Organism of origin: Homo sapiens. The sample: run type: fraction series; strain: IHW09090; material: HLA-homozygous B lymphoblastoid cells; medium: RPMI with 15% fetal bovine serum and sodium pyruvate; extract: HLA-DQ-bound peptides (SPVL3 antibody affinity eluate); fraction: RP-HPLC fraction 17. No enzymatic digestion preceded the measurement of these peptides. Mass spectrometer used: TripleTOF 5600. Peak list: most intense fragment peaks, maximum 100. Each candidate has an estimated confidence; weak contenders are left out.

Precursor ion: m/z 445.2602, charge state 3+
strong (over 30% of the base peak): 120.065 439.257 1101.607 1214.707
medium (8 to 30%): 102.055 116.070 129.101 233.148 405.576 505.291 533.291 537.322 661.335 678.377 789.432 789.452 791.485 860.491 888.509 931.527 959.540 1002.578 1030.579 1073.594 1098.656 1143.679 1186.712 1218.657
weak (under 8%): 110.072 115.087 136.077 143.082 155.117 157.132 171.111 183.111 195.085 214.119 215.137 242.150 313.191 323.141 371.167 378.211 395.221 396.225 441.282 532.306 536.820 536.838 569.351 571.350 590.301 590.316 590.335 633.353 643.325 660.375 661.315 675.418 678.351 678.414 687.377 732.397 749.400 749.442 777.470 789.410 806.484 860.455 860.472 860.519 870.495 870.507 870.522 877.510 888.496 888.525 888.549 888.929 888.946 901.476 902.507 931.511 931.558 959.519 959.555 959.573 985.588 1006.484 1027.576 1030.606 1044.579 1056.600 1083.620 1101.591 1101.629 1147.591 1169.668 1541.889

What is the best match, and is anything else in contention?
(pyro)-QVKGHGAKVAAALT, confident, 99%

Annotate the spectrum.
102.055 y1-H2O, 110.072 imm(H), 115.087 AA-CO internal, 120.065 y1, 143.082 AA internal, 171.111 VA internal, 183.111 a2, 214.119 AAA internal, 215.137 y2-H2O, 233.148 y2, 242.150 VAA internal, 378.211 b4-H2O, 395.221 b8++, 396.225 b4, 439.257 prec-H2O+++, 505.291 a5, 533.291 b5, 590.301 b6, 643.325 b7-H2O, 661.335 b7, 789.432 b8, 870.495 b9-H2O, 888.509 b9, 959.540 b10, 1002.578 a11, 1030.579 b11, 1083.620 b12-H2O, 1101.607 b12, 1214.707 b13

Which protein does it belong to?
Hemoglobin subunit alpha (HBA, P01966, Bos taurus), residues 55 to 68.

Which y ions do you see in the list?
y1 and y2.

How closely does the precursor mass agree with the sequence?
The calculated m/z comes out at 445.2577, for an error of +5.5 ppm.

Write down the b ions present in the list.
b4, b5, b6, b7, b8, b9, b10, b11, b12 and b13.